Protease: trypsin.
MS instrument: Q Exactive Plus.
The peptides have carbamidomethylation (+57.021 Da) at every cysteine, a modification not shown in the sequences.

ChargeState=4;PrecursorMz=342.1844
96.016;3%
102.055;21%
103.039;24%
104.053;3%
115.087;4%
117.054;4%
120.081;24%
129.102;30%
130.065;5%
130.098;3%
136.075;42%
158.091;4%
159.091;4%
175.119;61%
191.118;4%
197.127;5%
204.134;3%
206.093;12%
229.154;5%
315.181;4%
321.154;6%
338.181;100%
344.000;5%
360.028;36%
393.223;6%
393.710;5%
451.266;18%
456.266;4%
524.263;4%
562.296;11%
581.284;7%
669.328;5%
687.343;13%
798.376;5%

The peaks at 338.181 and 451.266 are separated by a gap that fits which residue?
The gap comes to 113.085. The residue that fits is leucine or isoleucine (L/I), residue mass 113.084.

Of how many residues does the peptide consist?
Number of residues: 10.

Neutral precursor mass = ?
1364.708 Da = 4 × (m/z − 1.00728).

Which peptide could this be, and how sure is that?
KWKEDVELYR
Confidence: firm

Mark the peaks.
y1 (175.12) | y2 (338.18) | y3 (451.27) | b2 (315.18) | b2 2+ (158.09) | b5 (687.34) | b6 2+ (393.71) | y2-NH3 (321.15) | y4-H2O (562.30) | b5-H2O (669.33) | immonium E (102.06) | immonium Y (136.08) | immonium W (159.09)

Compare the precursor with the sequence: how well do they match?
Calculated m/z 342.1845 implies an error of -0.3 ppm.

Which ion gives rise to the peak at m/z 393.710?
m/z 393.710 corresponds to b6 2+, i.e. the first 6 residues (KWKEDV), charge 2+.

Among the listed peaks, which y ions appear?
y1, y2 and y3.

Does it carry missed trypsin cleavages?
Yes, 2: after K1 and K3.